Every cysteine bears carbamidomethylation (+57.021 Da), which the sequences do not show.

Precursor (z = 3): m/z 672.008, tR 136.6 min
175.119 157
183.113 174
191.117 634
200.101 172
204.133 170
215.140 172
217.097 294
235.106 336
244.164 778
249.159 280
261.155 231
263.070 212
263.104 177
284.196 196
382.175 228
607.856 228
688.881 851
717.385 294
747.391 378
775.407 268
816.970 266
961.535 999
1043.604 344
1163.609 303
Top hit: FDDM(ox)LYAVVARPPVYGGK 0.90
PTMs: oxidation on M4 | Chemical formula: C93H140N22O26S | Theoretical neutral mass: 2013.0030 Da | Intensity explained: 30% | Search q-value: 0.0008 | From protein: Probable aldehyde dehydrogenase (PA2378, Q9I1A1) | Location: 234-251 | Neutral mass: 2013.002 Da | Stretches of unproven order: F1-D2, D3-L5, Y6-V8, V9-R11, P12-Y15, G17-K18
Assignments: 204.133 is y2; 235.106 is a2; 261.155 is y3; 263.104 is b2; 688.881 is y13^2; 717.385 is y7; 1043.604 is y10

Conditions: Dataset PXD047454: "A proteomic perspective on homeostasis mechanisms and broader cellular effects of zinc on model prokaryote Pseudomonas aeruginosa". Sample species: Pseudomonas aeruginosa PAO1. The sample: material: cells; medium: M9 minimal medium; time: 16 h (mid-log phase). enzyme=trypsin. Acquisition instrument: Q Exactive.